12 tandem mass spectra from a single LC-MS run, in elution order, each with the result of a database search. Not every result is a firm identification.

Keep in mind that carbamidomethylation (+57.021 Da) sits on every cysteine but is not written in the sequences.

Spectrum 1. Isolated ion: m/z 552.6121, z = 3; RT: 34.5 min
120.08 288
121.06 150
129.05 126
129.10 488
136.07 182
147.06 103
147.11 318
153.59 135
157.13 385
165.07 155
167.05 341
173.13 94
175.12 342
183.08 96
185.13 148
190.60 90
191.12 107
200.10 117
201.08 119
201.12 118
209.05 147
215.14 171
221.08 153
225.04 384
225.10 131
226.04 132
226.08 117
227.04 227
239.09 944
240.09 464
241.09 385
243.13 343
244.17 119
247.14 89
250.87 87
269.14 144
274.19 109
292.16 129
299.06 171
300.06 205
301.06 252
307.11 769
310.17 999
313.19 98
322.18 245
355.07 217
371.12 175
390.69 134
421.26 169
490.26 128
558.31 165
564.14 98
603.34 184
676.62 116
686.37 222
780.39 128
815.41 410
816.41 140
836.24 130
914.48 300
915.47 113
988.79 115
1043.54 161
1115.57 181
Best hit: IAQNNAEVEQHVFR at M+1
Match probability: 0.95
Close rivals: nothing close
Explained intensity: 20%
Cleavages seen: 9 of 13
Source protein: Putative Outer membrane efflux protein (NITMOv2_3577, A0A0K2GGL0)
Peak annotations:
ion	m/z
Imm-F	120.08
a2	157.13
y1	175.12
b2	185.13
b3	313.19
y2	322.18
y3	421.26
y4	558.31
y5	686.37
y6	815.41
y7	914.48

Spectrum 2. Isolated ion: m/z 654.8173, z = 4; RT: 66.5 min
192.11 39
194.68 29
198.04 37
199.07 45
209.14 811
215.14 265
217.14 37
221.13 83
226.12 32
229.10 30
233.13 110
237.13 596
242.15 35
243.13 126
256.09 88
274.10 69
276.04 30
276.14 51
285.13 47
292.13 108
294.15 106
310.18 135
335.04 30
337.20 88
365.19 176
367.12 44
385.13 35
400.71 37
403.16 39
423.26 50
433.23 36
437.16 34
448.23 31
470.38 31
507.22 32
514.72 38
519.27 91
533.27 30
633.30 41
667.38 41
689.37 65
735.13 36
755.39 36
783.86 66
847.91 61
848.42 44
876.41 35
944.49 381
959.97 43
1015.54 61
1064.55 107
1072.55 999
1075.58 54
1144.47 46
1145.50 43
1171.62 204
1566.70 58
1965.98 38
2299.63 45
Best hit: IEGSEYQLKPMNCPYHIMIYK at M+2
Match probability: 0.90
Close rivals: nothing close
Explained intensity: 15%
Cleavages seen: 7 of 20
Source protein: Threonine--tRNA ligase (thrS, A0A0K2G831)
Peak annotations:
ion	m/z
a2	215.14
b2	243.13
y2	310.18
y3	423.26
y5	667.38
y12^2	783.86
y13^2	847.91
y15-NH3^2	959.97
y8	1064.55
y12	1566.70

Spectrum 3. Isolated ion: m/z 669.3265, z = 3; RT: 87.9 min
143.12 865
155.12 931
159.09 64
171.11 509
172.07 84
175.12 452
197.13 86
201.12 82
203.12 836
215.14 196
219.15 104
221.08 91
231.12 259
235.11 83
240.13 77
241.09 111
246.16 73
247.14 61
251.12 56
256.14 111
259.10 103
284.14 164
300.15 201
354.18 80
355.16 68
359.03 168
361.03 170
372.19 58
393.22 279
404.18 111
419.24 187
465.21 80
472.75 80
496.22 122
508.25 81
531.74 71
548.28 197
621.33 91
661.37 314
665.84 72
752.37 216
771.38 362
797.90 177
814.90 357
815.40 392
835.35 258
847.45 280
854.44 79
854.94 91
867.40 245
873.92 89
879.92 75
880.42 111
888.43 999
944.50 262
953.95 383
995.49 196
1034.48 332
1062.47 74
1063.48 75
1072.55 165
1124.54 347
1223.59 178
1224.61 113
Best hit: unknown

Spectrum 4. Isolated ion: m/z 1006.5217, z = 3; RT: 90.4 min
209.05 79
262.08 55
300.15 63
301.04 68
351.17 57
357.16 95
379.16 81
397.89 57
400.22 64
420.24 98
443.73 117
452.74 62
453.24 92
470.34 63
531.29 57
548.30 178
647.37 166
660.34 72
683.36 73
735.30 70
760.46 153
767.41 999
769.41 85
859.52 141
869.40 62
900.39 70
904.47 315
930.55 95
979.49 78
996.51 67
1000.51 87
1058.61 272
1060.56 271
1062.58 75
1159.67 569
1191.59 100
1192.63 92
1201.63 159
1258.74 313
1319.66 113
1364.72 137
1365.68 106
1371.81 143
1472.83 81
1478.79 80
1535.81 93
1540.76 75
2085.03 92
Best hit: LDACYIRPLVYIGYGAMGVHPGNNPIR at M+1
Match probability: 0.90
Close rivals: nothing close
Explained intensity: 35%
Cleavages seen: 7 of 26
Source protein: Branched-chain-amino-acid aminotransferase (ilvE, A0A0K2GA12)
Peak annotations:
ion	m/z
b3	300.15
y8^2	452.74
y8^2+i	453.24
y13^2	660.34
y7	767.41
y8	904.47
parent-NH3^3	1000.51
y10	1060.56
y11	1191.59
b10	1201.63
y13	1319.66

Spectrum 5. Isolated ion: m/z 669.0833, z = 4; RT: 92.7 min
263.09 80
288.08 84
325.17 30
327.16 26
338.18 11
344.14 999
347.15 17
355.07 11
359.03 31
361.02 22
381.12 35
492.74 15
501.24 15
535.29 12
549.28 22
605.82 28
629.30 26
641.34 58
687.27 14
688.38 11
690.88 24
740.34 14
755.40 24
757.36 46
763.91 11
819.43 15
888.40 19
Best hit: FGFQNRPHLLAVEQFMQQYYR at M+1
Match probability: 0.99
Close rivals: nothing close
Explained intensity: 19%
Cleavages seen: 12 of 20
Source protein: Bifunctional uridylyltransferase/uridylyl-removing enzyme (glnD, A0A0K2GAR8)
Peak annotations:
ion	m/z
y2	338.18
b8^2	492.74
y3	501.24
b9^2	549.28
b10^2	605.82
y4	629.30
b11^2	641.34
b12^2	690.88
y5-NH3	740.34
b13^2	755.40
y5	757.36
b14^2	819.43
y6	888.40

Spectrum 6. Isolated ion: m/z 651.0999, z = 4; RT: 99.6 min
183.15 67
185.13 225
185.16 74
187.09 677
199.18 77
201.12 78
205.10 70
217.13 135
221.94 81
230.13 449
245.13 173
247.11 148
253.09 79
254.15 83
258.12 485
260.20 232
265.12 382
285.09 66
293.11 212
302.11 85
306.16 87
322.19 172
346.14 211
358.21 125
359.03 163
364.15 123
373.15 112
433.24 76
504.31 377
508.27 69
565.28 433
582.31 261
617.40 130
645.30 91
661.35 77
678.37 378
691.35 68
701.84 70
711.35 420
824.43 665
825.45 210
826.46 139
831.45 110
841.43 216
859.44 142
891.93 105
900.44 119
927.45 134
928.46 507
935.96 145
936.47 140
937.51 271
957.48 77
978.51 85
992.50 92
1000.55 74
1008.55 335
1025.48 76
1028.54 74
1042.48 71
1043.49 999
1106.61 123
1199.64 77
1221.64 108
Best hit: LAQDRPSLFITHN(+0.98)GLGFDLPFIK at M+1
Match probability: 0.65
Close rivals: nothing close
Peak annotations:
ion	m/z
b2	185.13
y2	260.20
y4	504.31
y5	617.40
b15-NH3^2	824.43
b18^2	992.50
a9	1000.55
b9	1028.54
y10	1106.61
y21-H2O^2	1199.64
y11	1221.64

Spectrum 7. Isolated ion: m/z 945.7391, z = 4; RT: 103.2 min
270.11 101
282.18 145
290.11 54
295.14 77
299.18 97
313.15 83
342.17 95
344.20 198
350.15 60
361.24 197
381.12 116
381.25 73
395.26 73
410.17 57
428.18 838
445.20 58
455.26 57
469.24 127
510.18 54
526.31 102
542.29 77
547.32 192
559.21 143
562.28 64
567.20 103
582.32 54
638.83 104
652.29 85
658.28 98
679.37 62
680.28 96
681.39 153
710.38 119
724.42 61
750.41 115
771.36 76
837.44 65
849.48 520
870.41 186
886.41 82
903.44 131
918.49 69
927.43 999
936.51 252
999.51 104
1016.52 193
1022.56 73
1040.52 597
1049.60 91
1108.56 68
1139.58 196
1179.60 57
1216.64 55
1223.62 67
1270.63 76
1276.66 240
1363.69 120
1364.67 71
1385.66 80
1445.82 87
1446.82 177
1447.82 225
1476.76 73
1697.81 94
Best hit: VLMMSINNILSPANGKPIAVPSQDM(+15.99)VLGCYWLTK at M+3
Match probability: 0.30
Close rivals: VLMMSINNILSPANGKP(+15.99)IAVPSQDMVLGCYWLTK at M+3 (prob. 0.25); VLMMSINNILSP(+15.99)ANGKPIAVPSQDMVLGCYWLTK at M+3 (prob. 0.25); VLMMSINNILSPANGKPIAVP(+15.99)SQDMVLGCYWLTK at M+3 (prob. 0.05)
Same sequence; the site is what is uncertain.
Source protein: DNA-directed RNA polymerase subunit beta' (rpoC, A0A0K2G9J9)
Peak annotations for the first candidate:
ion	m/z
int. PIA	282.18
int. PSQ-H2O	295.14
int. PSQ	313.15
int. INN	342.17
b3	344.20
y3	361.24
int. GCY	381.12
int. PIAV	381.25
int. PSQD	428.18
int. INNI	455.26
int. CYW	510.18
y4	547.32
b5	562.28
int. GCYW	567.20
y5	710.38
y6	870.41
b8-NH3	886.41
b8	903.44
y7	927.43
b9	1016.52
y8	1040.52
y9	1139.58
b11	1216.64
y22-H2O^2	1223.62

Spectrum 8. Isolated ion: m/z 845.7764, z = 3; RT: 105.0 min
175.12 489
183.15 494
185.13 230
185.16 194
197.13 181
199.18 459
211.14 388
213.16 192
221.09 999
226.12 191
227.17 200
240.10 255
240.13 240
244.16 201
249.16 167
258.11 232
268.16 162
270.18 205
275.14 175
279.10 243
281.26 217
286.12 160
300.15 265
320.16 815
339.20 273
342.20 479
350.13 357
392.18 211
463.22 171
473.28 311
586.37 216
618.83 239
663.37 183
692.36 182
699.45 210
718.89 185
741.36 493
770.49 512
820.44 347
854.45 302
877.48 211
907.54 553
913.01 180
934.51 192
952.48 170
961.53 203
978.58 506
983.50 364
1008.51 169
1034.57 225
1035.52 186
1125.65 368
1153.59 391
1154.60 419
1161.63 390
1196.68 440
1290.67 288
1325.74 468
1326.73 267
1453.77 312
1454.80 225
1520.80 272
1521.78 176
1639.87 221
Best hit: YGVLYDALWQEAFAHALLAAVGR at M+1
Match probability: 0.99
Close rivals: nothing close
Explained intensity: 43%
Cleavages seen: 14 of 22
Source protein: Maltokinase (NITMOv2_3869, A0A0K2GH40)
Peak annotations:
ion	m/z
y1	175.12
b2	221.09
int. GVL	270.18
int. DAL	300.15
b3	320.16
int. YDA	350.13
int. LYD	392.18
int. LYDA	463.22
y5	473.28
y6	586.37
y13^2	663.37
y7	699.45
y14-NH3^2	718.89
y8	770.49
y15^2	820.44
y9	907.54
y10	978.58
y11	1125.65
y12	1196.68
y13	1325.74
y14	1453.77
y15	1639.87

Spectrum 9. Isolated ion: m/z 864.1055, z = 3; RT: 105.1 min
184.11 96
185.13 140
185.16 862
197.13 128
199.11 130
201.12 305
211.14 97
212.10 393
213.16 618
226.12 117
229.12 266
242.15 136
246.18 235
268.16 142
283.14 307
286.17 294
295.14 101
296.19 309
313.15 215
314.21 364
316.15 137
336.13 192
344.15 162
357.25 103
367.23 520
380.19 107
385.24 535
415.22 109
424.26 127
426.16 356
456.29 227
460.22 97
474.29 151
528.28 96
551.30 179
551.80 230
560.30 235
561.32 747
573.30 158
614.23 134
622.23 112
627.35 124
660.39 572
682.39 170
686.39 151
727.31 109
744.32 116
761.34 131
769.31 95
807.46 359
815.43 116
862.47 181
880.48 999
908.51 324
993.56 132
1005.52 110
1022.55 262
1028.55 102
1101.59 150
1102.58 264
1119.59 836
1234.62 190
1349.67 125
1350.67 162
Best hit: VITAIGM(+15.99)FYDLDDPNTFVSDIVK at M+1
Match probability: 0.90
Close rivals: nothing close
Explained intensity: 72%
Cleavages seen: 13 of 22
Source protein: C-methyltransferase (NITMOv2_3502, A0A0K2GGB2)
Peak annotations:
ion	m/z
int. PN-CO	184.11
int. AI	185.13
a2	185.16
int. DL-CO	201.12
int. PN	212.10
b2	213.16
int. DL	229.12
int. AIG	242.15
y2	246.18
int. ITA-H2O	268.16
int. ITA	286.17
int. PNT-H2O	295.14
b3-H2O	296.19
int. PNT	313.15
b3	314.21
int. SDI	316.15
int. DLD	344.15
a4	357.25
b4-H2O	367.23
b4	385.24
int. VSDI	415.22
int. FYD	426.16
int. PNTF	460.22
y4	474.29
y10-H2O^2	551.30
y10-NH3^2	551.80
y10^2	560.30
y5	561.32
y6	660.39
y7	807.46
y8	908.51
y9-NH3	1005.52
y9	1022.55
y10-H2O	1101.59
y10-NH3	1102.58
y10	1119.59
y11	1234.62
y12	1349.67
y12+i	1350.67

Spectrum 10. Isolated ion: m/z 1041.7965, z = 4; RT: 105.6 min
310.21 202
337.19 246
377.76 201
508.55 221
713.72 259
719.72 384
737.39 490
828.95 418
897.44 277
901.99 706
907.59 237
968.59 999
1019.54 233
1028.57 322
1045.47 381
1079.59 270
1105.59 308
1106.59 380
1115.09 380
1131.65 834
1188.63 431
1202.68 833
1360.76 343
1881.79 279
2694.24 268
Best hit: KAEAYLTSITDHLVIFPGVTAFVEEASAAYPLAIASGALR at M+1
Match probability: 0.60
Close rivals: nothing close
Peak annotations:
ion	m/z
b20^3	719.72
b16^2	901.99
y10	968.59
b19-H2O^2	1019.54
b19^2	1028.57
b21-H2O^2	1105.59
y11	1131.65
y12	1202.68
y14	1360.76

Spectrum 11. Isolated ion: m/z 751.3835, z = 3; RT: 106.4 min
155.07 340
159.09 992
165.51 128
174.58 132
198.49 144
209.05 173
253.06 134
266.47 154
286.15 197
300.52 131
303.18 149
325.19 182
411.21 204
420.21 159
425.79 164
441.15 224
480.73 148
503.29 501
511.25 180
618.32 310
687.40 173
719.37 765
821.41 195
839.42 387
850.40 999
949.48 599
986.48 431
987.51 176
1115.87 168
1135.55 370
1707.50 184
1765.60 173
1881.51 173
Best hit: NPLGEVTQFIW(+15.99)VMTDVTQR at M+2
Match probability: 0.90
Close rivals: nothing close
Explained intensity: 62%
Cleavages seen: 10 of 18
Source protein: histidine kinase (NITMOv2_0173, A0A0K2G6N9)
Peak annotations:
ion	m/z
Imm-W	159.09
y2-NH3	286.15
y2	303.18
b3	325.19
y4	503.29
b5	511.25
y5	618.32
y6	719.37
b8-H2O	821.41
b8	839.42
y7	850.40
y8	949.48
b9	986.48

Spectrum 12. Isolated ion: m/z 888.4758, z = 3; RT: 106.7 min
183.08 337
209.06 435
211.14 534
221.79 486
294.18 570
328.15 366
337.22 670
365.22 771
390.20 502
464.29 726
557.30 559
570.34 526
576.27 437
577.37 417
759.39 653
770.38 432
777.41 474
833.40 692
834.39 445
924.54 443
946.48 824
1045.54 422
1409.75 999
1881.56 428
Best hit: QFLM(+15.99)ASVPTIFPGPLVLWAWNEK at M+3
Match probability: 0.85
Close rivals: nothing close
Explained intensity: 39%
Cleavages seen: 6 of 22
Source protein: Pyruvate:ferredoxin oxidoreductase delta subunit (PorD) (porD, A0A0K2G8I3)
Peak annotations:
ion	m/z
int. PGPL	365.22
y3	390.20
y4	576.27
int. PGPLVL	577.37
y6	833.40
y7	946.48
y8	1045.54
y12	1409.75

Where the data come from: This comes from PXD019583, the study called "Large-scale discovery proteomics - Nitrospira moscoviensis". Organism of origin: Nitrospira moscoviensis. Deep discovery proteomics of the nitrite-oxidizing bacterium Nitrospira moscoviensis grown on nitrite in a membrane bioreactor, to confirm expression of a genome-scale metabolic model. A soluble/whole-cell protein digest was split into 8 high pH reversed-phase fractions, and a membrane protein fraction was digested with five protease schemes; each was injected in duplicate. Soluble proteins: bead/sonication lysis, TCA precipitation, urea, DTT/IAM, trypsin, high pH RP fractionation (8 fractions). Membranes: French press, ultracentrifugation, DDM solubilisation, LysC/trypsin/chymotrypsin digests, Oasis HLB. Nano-LC DDA on Q Exactive Plus, duplicate injections. Protein digestion was performed with trypsin.